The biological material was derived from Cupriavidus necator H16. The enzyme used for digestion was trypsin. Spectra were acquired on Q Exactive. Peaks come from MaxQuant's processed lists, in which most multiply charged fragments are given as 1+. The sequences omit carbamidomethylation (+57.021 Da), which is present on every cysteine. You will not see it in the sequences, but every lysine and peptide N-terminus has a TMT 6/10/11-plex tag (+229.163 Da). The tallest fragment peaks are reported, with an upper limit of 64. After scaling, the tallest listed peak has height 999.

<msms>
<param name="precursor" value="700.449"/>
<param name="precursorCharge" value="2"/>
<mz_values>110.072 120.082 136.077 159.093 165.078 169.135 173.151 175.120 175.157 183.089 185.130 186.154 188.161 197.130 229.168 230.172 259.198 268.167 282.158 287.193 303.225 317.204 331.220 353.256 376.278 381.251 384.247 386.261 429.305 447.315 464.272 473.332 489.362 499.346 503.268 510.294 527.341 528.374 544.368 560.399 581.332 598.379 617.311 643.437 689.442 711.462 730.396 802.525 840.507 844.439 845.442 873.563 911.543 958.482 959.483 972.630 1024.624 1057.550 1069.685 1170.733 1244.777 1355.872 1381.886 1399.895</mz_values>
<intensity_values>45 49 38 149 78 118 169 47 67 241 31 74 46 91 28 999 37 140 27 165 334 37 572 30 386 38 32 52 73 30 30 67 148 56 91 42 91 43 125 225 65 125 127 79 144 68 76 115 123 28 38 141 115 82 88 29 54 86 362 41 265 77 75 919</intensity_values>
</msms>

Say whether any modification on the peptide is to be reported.
No modifications to list.

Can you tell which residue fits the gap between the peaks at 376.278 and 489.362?
The step is 113.084; leucine or isoleucine (L/I) has residue mass 113.084 and matches it.

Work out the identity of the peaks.
y1 +K (376.278); y2 +I (489.362); y3 +A (560.399); y4 +E (689.442); y5 +L (802.525); y6 +A (873.563); y7 +V (972.630); y8 +P (1069.685); b1 +T (331.220); b3 +PV (527.341); b4 +A (598.379); b5 +L (711.462); b6 +E (840.507); b7 +A (911.543); b8 +I (1024.624); a1 (303.225); a3 (499.346); p (1399.895); PVA internal (268.167); PVAL internal (381.251); PVALE internal (510.294); PVALEA internal (581.332); tag ion (230.172)

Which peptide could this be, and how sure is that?
TPVALEAIK (confidence 0.99)

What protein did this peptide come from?
2-dehydro-3-deoxy-phosphogluconate aldolase (eda, Q0K1X1), residues 50 to 58.

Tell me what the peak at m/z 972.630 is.
The ion at m/z 972.630 is y7, corresponding to the last 7 residues (VALEAIK), charge 1+.

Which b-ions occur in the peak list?
b1, b3, b4, b5, b6, b7 and b8.

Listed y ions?
y1, y2, y3, y4, y5, y6, y7 and y8.